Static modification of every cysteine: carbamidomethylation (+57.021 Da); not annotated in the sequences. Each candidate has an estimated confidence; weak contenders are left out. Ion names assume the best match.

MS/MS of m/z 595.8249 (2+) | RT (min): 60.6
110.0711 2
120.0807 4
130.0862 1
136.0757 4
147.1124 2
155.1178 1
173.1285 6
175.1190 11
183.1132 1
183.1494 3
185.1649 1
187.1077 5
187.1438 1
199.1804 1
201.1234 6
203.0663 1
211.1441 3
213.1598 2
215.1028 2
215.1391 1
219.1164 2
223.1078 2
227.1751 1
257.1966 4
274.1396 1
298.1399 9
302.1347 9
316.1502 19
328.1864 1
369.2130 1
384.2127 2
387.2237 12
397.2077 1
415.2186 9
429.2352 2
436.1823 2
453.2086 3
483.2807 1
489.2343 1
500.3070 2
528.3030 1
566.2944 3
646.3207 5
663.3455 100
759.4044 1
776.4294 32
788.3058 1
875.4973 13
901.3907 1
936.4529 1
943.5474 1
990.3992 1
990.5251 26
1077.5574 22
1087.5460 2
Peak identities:
y1: 175.1190
y3: 453.2086
y4: 566.2944
y5: 663.3455
y6: 776.4294
y7: 875.4973
y8: 990.5251
y9: 1077.5574
b2: 201.1234
b3: 316.1502
b4: 415.2186
b5: 528.3030
y3-17: 436.1823
y5-17: 646.3207
y6-17: 759.4044
b2-18: 183.1132
b3-18: 298.1399
b4-18: 397.2077
a2: 173.1285
a4: 387.2237
a5: 500.3070
internal-LP-28: 183.1494
internal-VL-28: 185.1649
internal-DV-28: 187.1077
internal-SD: 203.0663
internal-LP: 211.1441
internal-VL: 213.1598
internal-DV: 215.1028
internal-SDV: 302.1347
internal-DVL: 328.1864
internal-PIYD: 489.2343
imm(Y): 136.0757
Sequence: LSDVLPIYDR, high
PTMs: none
Molecular formula: C54H87N13O17
Mass error: +0.8 ppm
Share of listed intensity explained: 89%
Observed mass: 1189.635 Da
Cleavage: one end was not made by the enzyme
Residues the ladder does not order: Y8-D9

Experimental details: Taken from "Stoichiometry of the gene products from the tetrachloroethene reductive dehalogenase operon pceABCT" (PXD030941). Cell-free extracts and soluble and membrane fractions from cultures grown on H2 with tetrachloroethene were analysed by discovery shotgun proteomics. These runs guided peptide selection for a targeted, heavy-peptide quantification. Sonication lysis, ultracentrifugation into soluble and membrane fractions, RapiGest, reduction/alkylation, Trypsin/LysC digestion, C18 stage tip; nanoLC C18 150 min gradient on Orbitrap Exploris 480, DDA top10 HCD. The peptides result from digestion with trypsin. Instrument | Orbitrap Exploris 480.